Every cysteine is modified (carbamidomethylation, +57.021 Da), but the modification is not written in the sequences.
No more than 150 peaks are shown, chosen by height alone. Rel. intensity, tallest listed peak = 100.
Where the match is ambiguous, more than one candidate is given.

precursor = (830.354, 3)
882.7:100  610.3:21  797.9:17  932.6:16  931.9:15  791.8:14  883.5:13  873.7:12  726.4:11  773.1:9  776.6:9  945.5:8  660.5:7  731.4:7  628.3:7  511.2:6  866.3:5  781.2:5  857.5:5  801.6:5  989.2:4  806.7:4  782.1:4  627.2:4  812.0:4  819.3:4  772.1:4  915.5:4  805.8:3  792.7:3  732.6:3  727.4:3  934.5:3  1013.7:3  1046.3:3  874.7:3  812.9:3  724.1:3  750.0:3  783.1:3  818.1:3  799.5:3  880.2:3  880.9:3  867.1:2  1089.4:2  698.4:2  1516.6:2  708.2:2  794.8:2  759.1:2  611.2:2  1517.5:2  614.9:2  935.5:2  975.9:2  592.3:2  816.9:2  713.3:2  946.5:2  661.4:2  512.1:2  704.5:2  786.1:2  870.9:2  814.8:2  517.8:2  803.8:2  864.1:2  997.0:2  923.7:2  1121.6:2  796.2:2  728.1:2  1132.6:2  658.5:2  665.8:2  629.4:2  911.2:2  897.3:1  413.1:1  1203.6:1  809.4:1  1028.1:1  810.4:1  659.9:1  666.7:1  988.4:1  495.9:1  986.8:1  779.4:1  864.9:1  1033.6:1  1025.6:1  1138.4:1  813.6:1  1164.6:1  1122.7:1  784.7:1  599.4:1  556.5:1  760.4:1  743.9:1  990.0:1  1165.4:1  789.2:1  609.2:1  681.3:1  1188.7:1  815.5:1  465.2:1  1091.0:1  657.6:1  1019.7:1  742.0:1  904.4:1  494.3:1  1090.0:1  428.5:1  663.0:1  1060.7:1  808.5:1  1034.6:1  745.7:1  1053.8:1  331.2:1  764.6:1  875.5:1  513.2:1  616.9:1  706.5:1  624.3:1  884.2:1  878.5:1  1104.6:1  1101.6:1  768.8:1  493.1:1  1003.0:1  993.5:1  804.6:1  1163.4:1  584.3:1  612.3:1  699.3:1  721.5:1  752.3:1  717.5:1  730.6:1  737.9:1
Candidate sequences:
#1 GS[+79.9663]SSDIVPDRS[+79.9663]PADDVAPVTDTK: 50%
#2 GSS[+79.9663]SDIVPDRS[+79.9663]PADDVAPVTDTK: 35%
#3 GSSS[+79.9663]DIVPDRS[+79.9663]PADDVAPVTDTK: 10%
The site of the modification is ambiguous.
Precursor neutral mass: 2488.040 Da
Fragment matches, assuming the first: y(12)++ = 614.9, b(6) = 627.2, b(7)-H3PO4 = 628.3, b(7)-H3PO4 13C = 629.4, y(6) = 660.5, y(6) 13C = 661.4, b(7)-H2O = 708.2, b(14)-H3PO4++ = 724.1, b(7) = 726.4, y(7) = 731.4, y(7) 13C = 732.6, b(14)++ = 773.1, y(14)++ = 776.6, b(15)-H3PO4++ = 781.2, parent-H3PO4+++ = 797.9, b(17)-H3PO4++ = 866.3, y(16)-H2O++ or y(16)-NH3++ = 873.7, y(16)++ = 882.7, y(17)++ = 931.9, y(9) = 945.5, y(9) 13C = 946.5, b(19)++ = 1013.7, y(19)++ = 1046.3

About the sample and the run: Sample source (organism): Arabidopsis thaliana. Recorded for this sample: material: guard cell protoplasts; extract: phosphopeptide enrichment (HAMMOC titania). Digestion enzyme: trypsin. The peptides were measured on LTQ Orbitrap. Fragment tolerance: 0.5 m/z.